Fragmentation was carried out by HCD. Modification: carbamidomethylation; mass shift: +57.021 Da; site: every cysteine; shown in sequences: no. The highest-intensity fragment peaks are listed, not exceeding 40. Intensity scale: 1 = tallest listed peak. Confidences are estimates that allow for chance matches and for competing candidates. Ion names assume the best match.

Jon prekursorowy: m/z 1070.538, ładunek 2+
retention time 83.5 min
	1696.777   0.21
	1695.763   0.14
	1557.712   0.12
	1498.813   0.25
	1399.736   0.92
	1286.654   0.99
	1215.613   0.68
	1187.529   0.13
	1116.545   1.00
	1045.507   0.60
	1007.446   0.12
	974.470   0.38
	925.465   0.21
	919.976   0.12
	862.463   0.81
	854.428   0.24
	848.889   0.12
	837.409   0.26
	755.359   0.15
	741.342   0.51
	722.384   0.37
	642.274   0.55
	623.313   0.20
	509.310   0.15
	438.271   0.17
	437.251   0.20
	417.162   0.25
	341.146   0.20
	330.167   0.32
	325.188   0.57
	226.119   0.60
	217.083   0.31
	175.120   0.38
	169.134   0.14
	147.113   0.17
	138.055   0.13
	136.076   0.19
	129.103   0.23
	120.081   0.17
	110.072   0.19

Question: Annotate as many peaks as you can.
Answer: 110.07 -> immonium H, 136.08 -> immonium Y, 175.12 -> y(1), 226.12 -> int. PQ, 325.19 -> int. PQV, 341.15 -> int. DPQ, 417.16 -> b(4), 437.25 -> y(3), 438.27 -> int. PQVL, 509.31 -> int. PQVLA, 623.31 -> y(5), 642.27 -> b(6), 722.38 -> y(6), 741.34 -> b(7), 837.41 -> y(7), 854.43 -> b(8), 862.46 -> y(16)²⁺, 919.98 -> y(17)²⁺, 925.47 -> b(9), 974.47 -> y(8), 1045.51 -> y(9), 1116.55 -> y(10), 1215.61 -> y(11), 1286.65 -> y(12), 1399.74 -> y(13), 1498.81 -> y(14)

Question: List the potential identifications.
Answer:
1. VSDDPQVLAVAAHDVGEYVR (0.99)

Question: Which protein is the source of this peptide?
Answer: V-type proton ATPase subunit H (ATP6V1H, Q9UI12), residues 400 to 419.

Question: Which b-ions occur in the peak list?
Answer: b4, b6, b7, b8 and b9.